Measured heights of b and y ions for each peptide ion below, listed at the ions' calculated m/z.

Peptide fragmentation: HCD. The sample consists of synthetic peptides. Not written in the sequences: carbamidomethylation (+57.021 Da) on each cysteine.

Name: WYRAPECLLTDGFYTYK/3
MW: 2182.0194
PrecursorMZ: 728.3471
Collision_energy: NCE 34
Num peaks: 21
147.11 364 y1
310.18 329 y2
402.20 105 b6^2+
411.22 542 y3
447.21 39 y7^2+
482.21 305 b7^2+
506.25 164 b3
538.75 156 b8^2+
574.29 400 y4
577.29 154 b4
721.36 118 y5
778.38 558 y6
803.38 549 b6
893.40 453 y7
917.45 75 y15^2+
963.41 733 b7
994.45 999 y8
1076.50 617 b8
1107.54 260 y9
1189.58 95 b9
1220.62 60 y10

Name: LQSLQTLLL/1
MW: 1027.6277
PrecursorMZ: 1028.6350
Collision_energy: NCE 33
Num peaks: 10
242.15 942 b2
245.19 75 y2
329.18 999 b3
358.27 12 y3
442.27 260 b4
570.32 113 b5
587.38 27 y5
671.37 206 b6
784.46 121 b7
897.54 29 b8

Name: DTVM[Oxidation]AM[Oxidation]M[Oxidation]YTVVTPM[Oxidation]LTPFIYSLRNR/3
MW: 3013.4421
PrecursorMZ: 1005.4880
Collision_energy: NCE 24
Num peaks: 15
217.08 252 b2
316.15 290 b3
463.19 430 b4
583.33 866 y9^2+
633.85 341 y10^2+
812.44 999 y13^2+
862.96 495 y14^2+
912.50 927 y15^2+
962.03 473 y16^2+
1012.55 552 y17^2+
1094.09 353 y18^2+
1167.60 452 y19^2+
1241.12 289 y20^2+
1276.64 695 y21^2+
1391.59 252 b12

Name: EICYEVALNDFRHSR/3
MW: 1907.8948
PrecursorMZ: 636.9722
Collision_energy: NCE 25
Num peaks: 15
175.12 7 y1
243.13 87 b2
351.69 65 y5^2+
403.16 62 b3
409.21 6 y6^2+
466.23 58 y7^2+
522.77 147 y8^2+
558.29 481 y9^2+
607.82 579 y10^2+
672.34 800 y11^2+
695.27 7 b5
702.38 26 y5
753.88 965 y12^2+
833.89 999 y13^2+
890.43 9 y14^2+

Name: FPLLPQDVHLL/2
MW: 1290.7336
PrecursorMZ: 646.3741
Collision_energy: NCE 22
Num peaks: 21
245.13 108 b2
245.19 50 y2
358.21 249 b3
382.24 61 y3
411.23 66 y7^2+
467.77 13 y8^2+
471.30 589 b4
481.31 150 y4
524.28 383 b9^2+
568.35 7 b5
572.84 313 y10^2+
580.83 538 b10^2+
596.34 15 y5
696.41 11 b6
724.40 17 y6
811.43 148 b7
821.45 999 y7
910.50 50 b8
934.54 144 y8
1047.62 148 y9
1144.67 8 y10

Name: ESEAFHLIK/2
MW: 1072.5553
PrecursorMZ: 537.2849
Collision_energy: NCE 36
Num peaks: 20
147.11 999 y1
217.08 277 b2
255.67 50 y4^2+
260.20 389 y2
329.21 82 y5^2+
346.12 70 b3
364.73 132 y6^2+
373.28 397 y3
417.16 28 b4
429.25 15 y7^2+
472.76 85 y8^2+
510.34 563 y4
564.23 20 b5
657.41 467 y5
701.29 121 b6
728.45 555 y6
814.37 90 b7
857.49 200 y7
927.46 23 b8
944.52 126 y8

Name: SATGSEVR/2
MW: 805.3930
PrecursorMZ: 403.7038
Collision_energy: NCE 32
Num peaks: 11
159.08 497 b2
175.12 295 y1
245.63 20 y4^2+
260.12 44 b3
274.19 472 y2
324.67 27 y6^2+
403.23 167 y3
490.26 391 y4
547.28 824 y5
648.33 999 y6
719.37 46 y7

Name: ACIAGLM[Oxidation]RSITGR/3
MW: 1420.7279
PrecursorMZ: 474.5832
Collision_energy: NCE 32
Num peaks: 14
175.12 155 y1
232.08 558 b2
232.14 23 y2
333.19 23 y3
345.16 54 b3
345.21 18 y6^2+
418.72 18 y7^2+
446.27 33 y4
475.27 500 y8^2+
503.78 287 y9^2+
533.30 71 y5
539.30 999 y10^2+
595.84 850 y11^2+
675.85 66 y12^2+